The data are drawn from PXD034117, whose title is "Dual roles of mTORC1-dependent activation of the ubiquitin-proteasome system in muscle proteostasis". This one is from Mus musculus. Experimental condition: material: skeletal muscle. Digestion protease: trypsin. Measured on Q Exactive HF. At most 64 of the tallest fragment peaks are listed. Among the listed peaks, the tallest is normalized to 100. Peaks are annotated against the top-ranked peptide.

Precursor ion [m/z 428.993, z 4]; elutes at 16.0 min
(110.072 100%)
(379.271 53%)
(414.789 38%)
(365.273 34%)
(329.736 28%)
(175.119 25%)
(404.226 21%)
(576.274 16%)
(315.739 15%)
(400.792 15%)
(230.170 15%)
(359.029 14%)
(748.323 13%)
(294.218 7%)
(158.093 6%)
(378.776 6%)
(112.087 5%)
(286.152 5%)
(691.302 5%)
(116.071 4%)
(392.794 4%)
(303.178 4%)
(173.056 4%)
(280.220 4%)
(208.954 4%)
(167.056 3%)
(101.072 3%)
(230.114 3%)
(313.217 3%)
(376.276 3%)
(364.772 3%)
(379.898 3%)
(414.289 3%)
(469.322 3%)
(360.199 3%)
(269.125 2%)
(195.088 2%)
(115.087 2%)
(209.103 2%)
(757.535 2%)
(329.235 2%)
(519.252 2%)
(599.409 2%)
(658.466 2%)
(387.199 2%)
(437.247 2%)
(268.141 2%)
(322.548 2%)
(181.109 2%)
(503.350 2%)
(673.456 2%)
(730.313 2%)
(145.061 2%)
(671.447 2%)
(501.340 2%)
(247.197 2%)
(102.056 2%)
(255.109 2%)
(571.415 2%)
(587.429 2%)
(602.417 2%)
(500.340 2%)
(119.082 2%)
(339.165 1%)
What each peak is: 175.12 is y1+ +R, 303.18 is y2+ +Q, 404.23 is y3+ +T, 519.25 is y4+ +D, 576.27 is y5+ +G, 691.30 is y6+ +D, 748.32 is y7+ +G, 587.43 is b1+ +(tmt)-K(tmt), 294.22 is b1++, 658.47 is b2+ +A, 329.74 is b2++, 757.54 is b3+ +V, 379.27 is b3++, 414.79 is b4++ +A, 322.55 is b5+++ +H, 379.90 is b7+++ +GD, 437.25 is b9+++ +GD, 158.09 is y1-NH3+, 286.15 is y2-NH3+, 387.20 is y3-NH3+, 730.31 is y7-H2O+, 145.06 is GD-CO internal, 173.06 is GD internal, 181.11 is AH-CO internal, 195.09 is HG internal, 209.10 is AH internal, 230.11 is TQ internal, 101.07 is Imm-Q, 110.07 is Imm-H, 112.09 is Imm-R-NH3, 230.17 is cleaved tag
Top hit: (tmt)-K(tmt)AVAHGDGDTQR (confident, 99%)
Modifications: a TMT 6/10/11-plex tag on the N-terminus and a TMT 6/10/11-plex tag on K1
Formula: C66[13C]8H123N21[15N]2O23
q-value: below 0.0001
Observed mass: 1711.943 Da
Order taken from the database: none